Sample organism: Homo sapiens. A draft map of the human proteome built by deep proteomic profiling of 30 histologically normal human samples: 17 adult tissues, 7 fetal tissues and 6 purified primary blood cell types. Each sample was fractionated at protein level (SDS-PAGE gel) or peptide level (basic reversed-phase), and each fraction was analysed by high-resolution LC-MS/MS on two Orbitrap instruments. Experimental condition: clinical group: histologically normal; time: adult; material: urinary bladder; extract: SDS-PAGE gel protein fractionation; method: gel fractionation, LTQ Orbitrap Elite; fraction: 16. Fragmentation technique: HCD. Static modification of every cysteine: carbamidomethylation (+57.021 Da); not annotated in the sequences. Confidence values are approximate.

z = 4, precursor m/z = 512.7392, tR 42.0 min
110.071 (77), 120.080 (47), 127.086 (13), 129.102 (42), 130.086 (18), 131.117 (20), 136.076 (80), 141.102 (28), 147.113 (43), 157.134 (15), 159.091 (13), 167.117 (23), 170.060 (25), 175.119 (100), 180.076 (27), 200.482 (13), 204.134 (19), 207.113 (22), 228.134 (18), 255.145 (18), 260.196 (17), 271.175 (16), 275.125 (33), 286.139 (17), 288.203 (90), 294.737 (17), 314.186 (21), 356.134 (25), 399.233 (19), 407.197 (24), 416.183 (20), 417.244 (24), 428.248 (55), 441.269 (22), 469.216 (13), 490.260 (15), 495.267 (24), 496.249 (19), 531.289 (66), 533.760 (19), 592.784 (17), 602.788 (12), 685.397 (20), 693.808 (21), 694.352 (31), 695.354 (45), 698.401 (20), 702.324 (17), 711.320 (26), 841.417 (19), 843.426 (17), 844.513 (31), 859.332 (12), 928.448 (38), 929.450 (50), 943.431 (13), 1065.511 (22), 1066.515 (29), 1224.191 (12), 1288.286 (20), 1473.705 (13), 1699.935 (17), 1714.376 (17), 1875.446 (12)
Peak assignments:
175.119 y1 +R
288.203 y2 +L
417.244 y3 +E
531.289 y4 +N
694.352 y5 +Y
841.417 y6 +F
928.448 y7 +S
1065.511 y8 +H
271.175 y2-NH3
399.233 y3-H2O
592.784 y9-H2O 2+
110.071 imm. H
120.080 imm. F
136.076 imm. Y
159.091 imm. W
Match: [Carbamyl]-DMEKIWHHSFYNELR (high, 90%)
Formula: C92H130N26O26S
Precursor mass error: -4.6 ppm
Matched intensity: 38%
Order not fixed by the main ion series: D1-H7